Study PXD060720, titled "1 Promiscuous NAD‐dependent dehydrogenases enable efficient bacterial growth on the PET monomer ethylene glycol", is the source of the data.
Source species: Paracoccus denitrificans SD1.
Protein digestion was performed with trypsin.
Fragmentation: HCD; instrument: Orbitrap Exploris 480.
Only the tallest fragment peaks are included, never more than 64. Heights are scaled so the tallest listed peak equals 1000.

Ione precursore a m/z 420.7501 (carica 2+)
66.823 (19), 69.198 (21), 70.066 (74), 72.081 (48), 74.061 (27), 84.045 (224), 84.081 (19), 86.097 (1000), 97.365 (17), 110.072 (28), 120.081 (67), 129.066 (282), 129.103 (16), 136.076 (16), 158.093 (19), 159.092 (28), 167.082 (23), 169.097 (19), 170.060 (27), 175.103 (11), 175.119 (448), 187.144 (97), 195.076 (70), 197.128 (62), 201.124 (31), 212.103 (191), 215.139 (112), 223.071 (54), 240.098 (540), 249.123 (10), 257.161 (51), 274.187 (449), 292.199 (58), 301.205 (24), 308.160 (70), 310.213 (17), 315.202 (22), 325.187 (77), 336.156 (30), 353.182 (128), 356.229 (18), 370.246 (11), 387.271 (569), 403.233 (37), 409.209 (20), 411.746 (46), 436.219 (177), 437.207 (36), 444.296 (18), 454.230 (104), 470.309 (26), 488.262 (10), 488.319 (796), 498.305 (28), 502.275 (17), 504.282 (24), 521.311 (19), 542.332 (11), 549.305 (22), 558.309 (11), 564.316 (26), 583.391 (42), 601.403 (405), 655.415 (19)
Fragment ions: Imm-V at 72.081, Imm-T at 74.061, a1+ at 84.045, Imm-L/I at 86.097, y1-NH3+ at 158.093, y1+ at 175.119, internal-LT-CO at 187.144, internal-LT-H2O at 197.128, a2+ at 212.103, internal-LT at 215.139, b2-NH3+ at 223.071, b2+ at 240.098, y2-NH3+ at 257.161, y2+ at 274.187, y5-H2O++ at 292.199, y5++ at 301.205, a3+ at 325.187, b3-NH3+ at 336.156, b3+ at 353.182, y6-H2O++ at 356.229, y3-NH3+ at 370.246, y3+ at 387.271, p-H2O++ at 411.746, b4-H2O+ at 436.219, b4-NH3+ at 437.207, b4+ at 454.230, y4-H2O+ at 470.309, y4+ at 488.319, b5-H2O+ at 549.305, y5-H2O+ at 583.391, y5+ at 601.403
Assignment: (pyro)-QQLTLVR, probability 0.99
Modifications: cyclisation to pyroglutamate on the N-terminus | Theoretical neutral mass: 839.4865 Da | Matched intensity: 84% | Protein's organism: Paracoccus denitrificans